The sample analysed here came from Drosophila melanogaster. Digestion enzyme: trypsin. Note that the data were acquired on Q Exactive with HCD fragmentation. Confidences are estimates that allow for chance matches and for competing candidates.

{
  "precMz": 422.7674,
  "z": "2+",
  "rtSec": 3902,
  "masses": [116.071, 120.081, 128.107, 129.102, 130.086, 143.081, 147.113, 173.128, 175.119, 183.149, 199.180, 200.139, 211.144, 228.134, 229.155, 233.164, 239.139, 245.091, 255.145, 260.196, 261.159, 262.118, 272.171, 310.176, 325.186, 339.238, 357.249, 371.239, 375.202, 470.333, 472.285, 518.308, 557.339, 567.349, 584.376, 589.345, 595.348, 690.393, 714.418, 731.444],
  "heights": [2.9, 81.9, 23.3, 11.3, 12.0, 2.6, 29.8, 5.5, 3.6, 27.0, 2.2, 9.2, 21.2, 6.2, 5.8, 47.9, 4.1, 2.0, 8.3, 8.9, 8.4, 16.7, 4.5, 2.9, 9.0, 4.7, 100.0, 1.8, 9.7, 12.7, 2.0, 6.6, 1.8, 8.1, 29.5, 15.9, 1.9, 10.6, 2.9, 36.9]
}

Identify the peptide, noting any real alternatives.
LFNLPIK
Chance of being right: 99%

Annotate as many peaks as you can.
357.249 → y3
120.081 → imm. F
233.164 → a2
731.444 → y6
147.113 → y1
584.376 → y5
183.149 → internal LP-CO
211.144 → internal LP
262.118 → internal FN
470.333 → y4
130.086 → y1-NH3
129.102 → y1-H2O
375.202 → b3
200.139 → internal NL-CO
325.186 → internal NLP
260.196 → y2
261.159 → b2
567.349 → y5-NH3
228.134 → internal NL
339.238 → y3-H2O
714.418 → y6-NH3

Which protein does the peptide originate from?
Transcription elongation factor B polypeptide 3 (EloA, Q9VCP0), residues 35 to 41.

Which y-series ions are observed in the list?
y1, y2, y3, y4, y5 and y6.

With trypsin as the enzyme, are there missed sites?
No, none.

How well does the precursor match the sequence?
From the calculated m/z, 422.7682, an error of -1.9 ppm follows.